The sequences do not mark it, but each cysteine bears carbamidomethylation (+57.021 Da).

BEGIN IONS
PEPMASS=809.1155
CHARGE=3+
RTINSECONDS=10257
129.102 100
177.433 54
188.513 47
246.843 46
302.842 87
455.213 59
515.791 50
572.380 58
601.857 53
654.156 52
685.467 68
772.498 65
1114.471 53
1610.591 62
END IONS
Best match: SKPNLGAASDSAIQEAISLLLQAK
How sure: 60%
Fragment ions:
129.102: y1-H2O+
572.380: y5+
685.467: y6+
772.498: y7+

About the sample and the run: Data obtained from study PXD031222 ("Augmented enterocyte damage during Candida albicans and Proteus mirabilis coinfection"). Species in the dataset: Candida albicans and Proteus mirabilis HI4320. Sample conditions: strain: HI4320; medium: KBM cell culture medium; treatment: none (unconditioned medium); time: 5 h. The digesting enzyme was trypsin. Which instrument? Q Exactive HF.